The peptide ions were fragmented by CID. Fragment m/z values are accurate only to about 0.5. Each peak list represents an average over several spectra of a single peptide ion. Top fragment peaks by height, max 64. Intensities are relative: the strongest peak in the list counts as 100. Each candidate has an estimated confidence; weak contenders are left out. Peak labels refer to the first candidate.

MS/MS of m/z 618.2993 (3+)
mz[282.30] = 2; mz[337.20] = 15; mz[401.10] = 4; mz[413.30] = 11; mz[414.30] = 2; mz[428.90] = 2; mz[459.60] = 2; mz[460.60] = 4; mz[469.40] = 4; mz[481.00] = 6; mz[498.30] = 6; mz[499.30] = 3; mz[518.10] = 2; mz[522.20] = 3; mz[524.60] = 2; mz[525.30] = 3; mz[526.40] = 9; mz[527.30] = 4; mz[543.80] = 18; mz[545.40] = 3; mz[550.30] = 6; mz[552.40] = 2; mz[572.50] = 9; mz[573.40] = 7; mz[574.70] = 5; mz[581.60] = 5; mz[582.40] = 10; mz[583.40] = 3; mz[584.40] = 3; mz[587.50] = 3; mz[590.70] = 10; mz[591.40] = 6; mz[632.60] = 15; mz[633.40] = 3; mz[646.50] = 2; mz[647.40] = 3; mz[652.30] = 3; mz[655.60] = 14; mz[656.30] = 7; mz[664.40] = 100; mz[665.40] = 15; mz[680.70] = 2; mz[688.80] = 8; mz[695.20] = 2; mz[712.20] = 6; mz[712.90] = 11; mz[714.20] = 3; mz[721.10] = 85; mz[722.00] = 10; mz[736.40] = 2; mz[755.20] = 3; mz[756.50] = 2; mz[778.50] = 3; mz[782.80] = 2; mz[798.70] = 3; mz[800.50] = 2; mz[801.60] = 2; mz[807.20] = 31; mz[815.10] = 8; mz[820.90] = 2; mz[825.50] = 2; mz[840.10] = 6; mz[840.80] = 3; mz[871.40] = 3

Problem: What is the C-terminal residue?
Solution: R = arginine.

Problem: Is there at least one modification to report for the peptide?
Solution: Yes. What should be reported: cyclisation to pyroglutamate on Q1 and oxidation on M13.

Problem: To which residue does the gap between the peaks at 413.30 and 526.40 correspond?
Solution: The match is leucine or isoleucine (L/I): gap 113.10, residue mass 113.08.

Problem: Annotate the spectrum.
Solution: y4 at 550.30, y6 at 800.50, y9^2+ at 590.70, y10^2+ at 664.40, y11^2+ at 721.10, y13^3+ at 543.80, b3 at 282.30, b4 at 413.30, b5 at 526.40, y10-H2O^2+ or b6-H2O at 655.60, b4 isotope at 414.30

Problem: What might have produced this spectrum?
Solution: Q(pyro)IGMIFQDHHLLM(ox)DR, 99%

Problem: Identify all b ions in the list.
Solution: b3, b4 and b5.

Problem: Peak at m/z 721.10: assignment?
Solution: The ion y11^2+ gives the peak at m/z 721.10; it corresponds to the last 11 residues (IFQDHHLLMDR), charge 2+.

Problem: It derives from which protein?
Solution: Cell division ATP-binding protein FtsE (ftsE, P0A9R7), residues 80 to 94.